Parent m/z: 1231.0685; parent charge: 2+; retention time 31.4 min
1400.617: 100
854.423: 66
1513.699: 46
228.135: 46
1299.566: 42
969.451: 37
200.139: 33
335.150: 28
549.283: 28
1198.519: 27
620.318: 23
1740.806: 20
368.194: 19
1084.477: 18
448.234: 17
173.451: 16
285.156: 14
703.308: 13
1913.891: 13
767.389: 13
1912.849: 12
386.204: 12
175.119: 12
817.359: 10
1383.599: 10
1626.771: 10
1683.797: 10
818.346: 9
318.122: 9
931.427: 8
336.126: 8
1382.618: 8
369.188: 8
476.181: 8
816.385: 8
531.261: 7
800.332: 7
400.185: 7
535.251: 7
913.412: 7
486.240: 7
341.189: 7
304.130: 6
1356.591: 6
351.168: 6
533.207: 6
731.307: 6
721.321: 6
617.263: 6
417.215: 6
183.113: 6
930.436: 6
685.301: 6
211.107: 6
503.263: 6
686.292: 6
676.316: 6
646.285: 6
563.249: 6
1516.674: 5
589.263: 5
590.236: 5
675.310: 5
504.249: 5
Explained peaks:
- 175.119: y1
- 335.150: y2
- 448.234: y3
- 549.283: y4
- 620.318: y5
- 767.389: y6
- 854.423: y7
- 969.451: y8
- 1084.477: y9
- 1198.519: y10
- 1299.566: y11
- 1400.617: y12
- 1513.699: y13
- 1626.771: y14
- 1683.797: y15
- 1740.806: y16
- 228.135: b2
- 285.156: b3
- 386.204: b4
- 721.321: b7
- 1912.849: b19
- 318.122: y2-NH3
- 1382.618: y12-H2O
- 1383.599: y12-NH3
- 211.107: b2-NH3
- 368.194: b4-H2O
- 531.261: b5-H2O
- 589.263: b6-NH3
- 703.308: b7-H2O
- 817.359: b9-H2O
- 930.436: b10-H2O
- 931.427: b10-NH3
- 200.139: a2
Interpretation: NLGTYGDGGLITTNDDSFATIC[Carbamidomethyl]R
Match confidence: 99%
Modified residues: carbamidomethylation on C22
Chemical formula: C103H161N29O39S
Monoisotopic mass: 2460.1227 Da
Matched intensity: 77%
Backbone bonds with an ion: 19 of 22
Taxon: Fusobacterium nucleatum
Observed mass: 2460.122 Da

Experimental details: Species sampled: Fusobacterium nucleatum subsp. nucleatum ATCC 23726. Proteins alkylated, acetone precipitated and trypsin digested; peptides desalted and analysed by nano LC-MS/MS on an Orbitrap Fusion with PicoView ion source. Digestion: trypsin. The mass spectrometer used was Orbitrap Fusion, with HCD as the fragmentation method.